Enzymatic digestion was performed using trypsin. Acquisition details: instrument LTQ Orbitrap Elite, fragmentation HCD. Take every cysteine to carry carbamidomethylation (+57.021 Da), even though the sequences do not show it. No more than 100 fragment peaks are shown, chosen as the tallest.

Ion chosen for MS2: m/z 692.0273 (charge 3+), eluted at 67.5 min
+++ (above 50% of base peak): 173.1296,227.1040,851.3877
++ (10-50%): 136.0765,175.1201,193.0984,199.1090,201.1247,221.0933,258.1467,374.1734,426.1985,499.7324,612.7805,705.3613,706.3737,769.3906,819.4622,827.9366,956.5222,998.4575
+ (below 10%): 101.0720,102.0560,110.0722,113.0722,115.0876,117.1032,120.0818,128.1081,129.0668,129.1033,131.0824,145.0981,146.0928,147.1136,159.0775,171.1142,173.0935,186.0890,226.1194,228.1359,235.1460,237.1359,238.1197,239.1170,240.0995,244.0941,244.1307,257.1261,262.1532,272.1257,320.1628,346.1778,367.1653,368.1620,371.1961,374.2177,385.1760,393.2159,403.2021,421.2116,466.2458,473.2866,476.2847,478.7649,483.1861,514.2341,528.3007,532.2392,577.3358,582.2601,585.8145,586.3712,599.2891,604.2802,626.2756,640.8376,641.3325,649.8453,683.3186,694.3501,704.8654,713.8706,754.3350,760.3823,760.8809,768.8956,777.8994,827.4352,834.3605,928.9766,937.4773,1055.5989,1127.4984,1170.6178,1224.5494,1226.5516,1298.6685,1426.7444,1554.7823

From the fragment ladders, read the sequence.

The precursor ion at m/z 692.0273 carries charge 3+, so its neutral mass is 2073.060 Da.

Stepping through the y ions from the C-terminus, beginning from water plus a proton (19.018):
y1 175.1201: +156.1023 = R
y? 476.2847: +301.1646 = a gap (residues unknown)
y? 577.3358: +101.0511 = T
y? 706.3737: +129.0379 = E
y? 819.4622: +113.0885 = L/I
y? 956.5222: +137.0600 = H
y? 1055.5989: +99.0767 = V
y? 1170.6178: +115.0189 = D
y? 1298.6685: +128.0507 = Q
y? 1426.7444: +128.0759 = Q
Subtracting the last y ion from MH+: 647.32 = a gap (residues unknown)

We read the b series from the N-terminus, starting from a proton (1.007):
b2 201.1247: +200.1174 = a gap consistent with L/I + S, or T + V
b3 258.1467: +57.0220 = G
b4 421.2116: +163.0649 = Y

b 421.2116 plus y 1426.7444 differs from the neutral mass plus two protons by 227.12 = a gap consistent with A + R, or L/I + N, or Q + V

Reading, N- to C-terminus: <gap 200.1174>GY<gap 227.12>QQDVHLET<gap 301.1646>R (unresolved stretches are given as masses). Read L as L or I.

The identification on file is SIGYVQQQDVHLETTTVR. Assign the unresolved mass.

SI weighs 200.116, for the gap of 200.1174.
VQ weighs 227.127, for the gap of 227.12.
TTV weighs 301.164, for the gap of 301.1646.
Its calculated mass is 2073.049 Da, and the precursor gives 2073.060.

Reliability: very high
Peak assignments: 175.12 y1, 476.28 y4, 577.34 y5, 706.37 y6, 819.46 y7, 956.52 y8, 478.76 y8++, 1055.60 y9, 528.30 y9++, 1170.62 y10, 585.81 y10++, 1298.67 y11, 649.85 y11++, 1426.74 y12, 713.87 y12++, 1554.78 y13, 777.90 y13++, 827.44 y14++, 937.48 y16++, 201.12 b2, 258.15 b3, 421.21 b4, 640.84 y11-H2O++, 641.33 y11-NH3++, 704.87 y12-H2O++, 705.36 y12-NH3++, 768.90 y13-H2O++, 769.39 y13-NH3++, 928.98 y16-NH3++, 403.20 b4-H2O, 173.13 a2, 393.22 a4, 171.11 int. IG, 193.10 int. GY-CO, 221.09 int. GY, 228.14 int. VQ, 237.14 int. VH, 244.09 int. QD, 257.13 int. QQ, 320.16 int. GYV, 101.07 immonium Q, 102.06 immonium E, 110.07 immonium H, 136.08 immonium Y, 827.94 y14++ isotope
Further peaks fit a co-eluting peptide: GTPEFPQCGFSR [z=2] - 159.08 b2, 262.15 y2, 385.18 b4, 466.25 y4, 626.28 y5, 754.34 y6, 851.39 y7, 998.46 y8, 1127.50 y9, 1224.55 y10